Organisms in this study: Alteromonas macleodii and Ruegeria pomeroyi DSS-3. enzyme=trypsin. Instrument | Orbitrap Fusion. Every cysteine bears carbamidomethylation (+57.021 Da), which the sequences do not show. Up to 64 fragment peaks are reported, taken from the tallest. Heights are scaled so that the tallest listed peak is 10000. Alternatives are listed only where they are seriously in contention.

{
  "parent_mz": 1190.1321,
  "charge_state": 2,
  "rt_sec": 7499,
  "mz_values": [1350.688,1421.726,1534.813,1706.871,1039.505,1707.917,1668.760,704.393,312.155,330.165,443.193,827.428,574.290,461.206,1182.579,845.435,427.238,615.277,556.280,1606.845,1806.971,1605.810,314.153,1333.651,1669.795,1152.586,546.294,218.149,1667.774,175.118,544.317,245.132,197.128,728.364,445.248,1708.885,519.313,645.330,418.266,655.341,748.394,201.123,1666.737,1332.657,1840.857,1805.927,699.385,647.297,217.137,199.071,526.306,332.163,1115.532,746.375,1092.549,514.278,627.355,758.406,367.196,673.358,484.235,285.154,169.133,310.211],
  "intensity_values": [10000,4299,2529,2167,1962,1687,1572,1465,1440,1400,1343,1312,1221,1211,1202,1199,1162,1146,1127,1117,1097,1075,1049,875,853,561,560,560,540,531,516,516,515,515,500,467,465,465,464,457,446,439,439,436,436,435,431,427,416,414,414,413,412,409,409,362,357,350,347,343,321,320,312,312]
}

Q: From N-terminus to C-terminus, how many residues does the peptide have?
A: Length: 23 residues.

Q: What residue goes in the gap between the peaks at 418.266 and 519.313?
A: The difference is 101.047, which corresponds to threonine (T), residue mass 101.048.

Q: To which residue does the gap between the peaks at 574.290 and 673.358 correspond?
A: gap=99.068; residue=valine (V); residue mass=99.068

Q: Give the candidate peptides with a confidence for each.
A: ESLMLVTALAPTIGYDNATTVAK (confidence 0.99)

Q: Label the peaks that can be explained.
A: 218.15 is y2 +AK; 418.27 is y4 +TV; 519.31 is y5 +T; 704.39 is y7 +NA; 1039.51 is y10 +GYD; 1152.59 is y11 +I; 1350.69 is y13 +PT; 1421.73 is y14 +A; 1534.81 is y15 +L; 330.17 is b3 +ESL; 461.21 is b4 +M; 574.29 is b5 +L; 673.36 is b6 +V; 845.44 is b8 +TA; 201.12 is y2-NH3; 1333.65 is y13-NH3; 199.07 is b2-H2O; 312.16 is b3-H2O; 443.19 is b4-H2O; 556.28 is b5-H2O; 655.34 is b6-H2O; 827.43 is b8-H2O; 546.29 is a5; 217.14 is int LM-CO; 245.13 is int LM; 314.15 is int SLM-H2O; 332.16 is int SLM; 445.25 is int SLML